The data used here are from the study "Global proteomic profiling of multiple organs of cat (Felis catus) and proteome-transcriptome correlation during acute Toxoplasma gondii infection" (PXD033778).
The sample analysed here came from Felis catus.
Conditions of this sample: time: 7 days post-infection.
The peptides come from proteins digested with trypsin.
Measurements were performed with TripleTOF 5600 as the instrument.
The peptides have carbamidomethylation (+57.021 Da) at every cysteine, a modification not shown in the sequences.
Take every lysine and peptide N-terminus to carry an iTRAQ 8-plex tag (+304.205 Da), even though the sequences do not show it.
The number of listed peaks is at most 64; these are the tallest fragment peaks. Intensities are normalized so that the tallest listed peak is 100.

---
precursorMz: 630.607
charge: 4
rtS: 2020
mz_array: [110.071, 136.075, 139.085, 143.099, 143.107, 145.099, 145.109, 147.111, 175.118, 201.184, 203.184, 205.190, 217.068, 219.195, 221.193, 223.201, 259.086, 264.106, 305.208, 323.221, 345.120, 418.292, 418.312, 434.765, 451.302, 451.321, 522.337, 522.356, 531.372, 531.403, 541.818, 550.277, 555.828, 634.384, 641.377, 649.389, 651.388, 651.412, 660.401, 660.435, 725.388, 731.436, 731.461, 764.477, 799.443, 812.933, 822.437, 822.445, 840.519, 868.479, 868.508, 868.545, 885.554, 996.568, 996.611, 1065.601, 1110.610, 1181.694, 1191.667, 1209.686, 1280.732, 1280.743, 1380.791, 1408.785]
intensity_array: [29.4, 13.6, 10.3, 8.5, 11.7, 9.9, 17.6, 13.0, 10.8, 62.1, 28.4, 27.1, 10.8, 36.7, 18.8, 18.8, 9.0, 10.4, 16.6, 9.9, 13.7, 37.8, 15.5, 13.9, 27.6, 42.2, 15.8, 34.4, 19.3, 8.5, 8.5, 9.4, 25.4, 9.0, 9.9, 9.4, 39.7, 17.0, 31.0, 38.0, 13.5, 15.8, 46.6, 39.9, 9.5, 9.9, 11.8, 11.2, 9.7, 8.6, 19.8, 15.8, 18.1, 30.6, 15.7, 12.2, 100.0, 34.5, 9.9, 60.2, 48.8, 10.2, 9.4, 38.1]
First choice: ILEAHQNVAQM[Oxidation]SLIEAK
Reliability: 99%
Theoretical neutral mass: 2518.4039 Da; Explained intensity: 52%; Bond coverage: 14 of 16; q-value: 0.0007; Observed mass: 2518.399 Da
What each peak is:
1110.610,b7
1209.686,b8
1280.732,b9
731.461,b4
451.321,y1
764.477,y4
651.388,y3
1408.785,b10
660.435,b3
418.292,b1
1181.694,a8
522.356,y2
996.568,b6
110.071,imm. H
868.508,b5
531.372,b2
434.765,b5^2
812.933,b12-H2O^2
1191.667,b8-H2O
840.519,a5
1380.791,a10
634.384,y3-NH3